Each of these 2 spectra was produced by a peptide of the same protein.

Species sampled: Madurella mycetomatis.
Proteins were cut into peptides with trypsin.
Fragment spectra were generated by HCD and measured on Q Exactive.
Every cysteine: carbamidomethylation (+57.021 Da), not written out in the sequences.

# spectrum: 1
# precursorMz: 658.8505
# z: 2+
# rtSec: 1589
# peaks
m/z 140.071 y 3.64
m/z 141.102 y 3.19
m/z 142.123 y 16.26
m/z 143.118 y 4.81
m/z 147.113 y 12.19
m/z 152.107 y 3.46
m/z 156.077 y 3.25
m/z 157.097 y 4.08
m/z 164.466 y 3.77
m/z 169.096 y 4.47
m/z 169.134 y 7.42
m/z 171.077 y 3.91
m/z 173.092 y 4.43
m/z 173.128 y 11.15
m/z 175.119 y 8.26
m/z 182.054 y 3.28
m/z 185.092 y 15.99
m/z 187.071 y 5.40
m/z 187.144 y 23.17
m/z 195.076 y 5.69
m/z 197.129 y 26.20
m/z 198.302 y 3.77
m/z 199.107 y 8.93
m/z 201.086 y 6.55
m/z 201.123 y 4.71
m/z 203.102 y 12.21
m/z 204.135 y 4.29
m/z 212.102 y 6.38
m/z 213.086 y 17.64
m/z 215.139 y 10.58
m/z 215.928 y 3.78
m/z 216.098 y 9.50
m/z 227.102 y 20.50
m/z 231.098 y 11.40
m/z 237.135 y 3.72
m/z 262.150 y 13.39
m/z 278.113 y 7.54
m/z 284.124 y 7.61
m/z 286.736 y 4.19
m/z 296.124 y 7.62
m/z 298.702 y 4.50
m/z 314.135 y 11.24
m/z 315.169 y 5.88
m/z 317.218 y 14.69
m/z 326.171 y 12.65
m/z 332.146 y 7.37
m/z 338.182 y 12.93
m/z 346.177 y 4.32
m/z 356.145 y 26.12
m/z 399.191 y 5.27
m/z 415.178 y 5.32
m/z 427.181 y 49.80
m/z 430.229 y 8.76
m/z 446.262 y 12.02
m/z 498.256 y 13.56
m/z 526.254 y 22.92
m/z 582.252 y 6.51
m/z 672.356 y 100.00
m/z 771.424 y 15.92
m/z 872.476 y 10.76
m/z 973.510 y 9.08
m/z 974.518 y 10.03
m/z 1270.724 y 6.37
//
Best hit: LTETTVPEEAVK
Probability correct: 99%
Peak identities: [(147.113, "y1"), (187.144, "a2"), (197.129, "b2-H2O"), (215.139, "b2"), (314.135, "TET-H2O internal"), (317.218, "y3"), (326.171, "b3-H2O"), (332.146, "TET internal"), (356.145, "PEE internal"), (427.181, "PEEA internal"), (446.262, "y4"), (526.254, "PEEAV internal"), (672.356, "y6"), (771.424, "y7"), (872.476, "y8"), (973.510, "y9"), (974.518, "y9+i")]

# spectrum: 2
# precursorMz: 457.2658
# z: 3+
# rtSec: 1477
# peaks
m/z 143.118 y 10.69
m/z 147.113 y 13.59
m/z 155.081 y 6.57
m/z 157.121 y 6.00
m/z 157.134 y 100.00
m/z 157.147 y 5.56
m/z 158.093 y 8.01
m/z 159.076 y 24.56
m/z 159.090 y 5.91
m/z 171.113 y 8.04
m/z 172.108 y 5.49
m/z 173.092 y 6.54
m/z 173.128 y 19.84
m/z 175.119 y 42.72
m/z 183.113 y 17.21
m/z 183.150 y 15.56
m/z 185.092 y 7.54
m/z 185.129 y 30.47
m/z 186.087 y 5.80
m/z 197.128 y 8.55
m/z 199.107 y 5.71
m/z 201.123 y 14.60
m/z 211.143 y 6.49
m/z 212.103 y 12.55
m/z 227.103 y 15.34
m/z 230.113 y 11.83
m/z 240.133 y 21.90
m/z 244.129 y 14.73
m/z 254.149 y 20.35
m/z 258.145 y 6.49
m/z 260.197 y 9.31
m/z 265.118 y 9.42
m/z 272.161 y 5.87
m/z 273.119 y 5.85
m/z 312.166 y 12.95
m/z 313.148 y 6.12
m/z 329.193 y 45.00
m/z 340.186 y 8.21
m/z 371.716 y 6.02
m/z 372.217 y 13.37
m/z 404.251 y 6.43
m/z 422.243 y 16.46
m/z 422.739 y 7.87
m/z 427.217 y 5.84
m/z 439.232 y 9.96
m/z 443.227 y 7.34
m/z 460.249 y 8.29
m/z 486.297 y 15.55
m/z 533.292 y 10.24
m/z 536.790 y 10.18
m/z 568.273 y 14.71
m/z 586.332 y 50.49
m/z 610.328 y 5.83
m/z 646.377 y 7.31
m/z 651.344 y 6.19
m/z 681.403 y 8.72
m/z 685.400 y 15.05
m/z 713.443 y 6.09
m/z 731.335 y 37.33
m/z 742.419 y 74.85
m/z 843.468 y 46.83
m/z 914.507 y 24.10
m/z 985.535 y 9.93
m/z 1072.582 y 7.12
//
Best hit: AILSAATGVEKPGR
Probability correct: 99%
Peak identities: [(155.081, "PG internal"), (157.134, "a2"), (158.093, "y1-NH3"), (159.076, "SA internal"), (173.092, "AT internal"), (173.128, "LS-CO internal"), (175.119, "y1"), (183.113, "LS-H2O internal"), (185.129, "b2"), (201.123, "LS internal"), (212.103, "SAA-H2O internal"), (230.113, "SAA internal"), (240.133, "EK-H2O internal"), (244.129, "AAT internal"), (254.149, "LSA-H2O internal"), (258.145, "EK internal"), (272.161, "LSA internal"), (312.166, "y3-NH3"), (329.193, "y3"), (371.716, "y7^2"), (422.243, "y8^2"), (536.790, "y11^2"), (586.332, "y5"), (685.400, "b8"), (742.419, "y7"), (843.468, "y8"), (914.507, "y9"), (985.535, "y10"), (1072.582, "y11")]

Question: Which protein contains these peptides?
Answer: Ornithine carbamoyltransferase, mitochondrial (MMYC01_201400, A0A175WCK4).

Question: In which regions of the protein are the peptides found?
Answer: AILSAATGVEKPGR (237-250), LTETTVPEEAVK (251-262).

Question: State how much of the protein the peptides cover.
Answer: Together they cover 26 out of 358 residues (7%).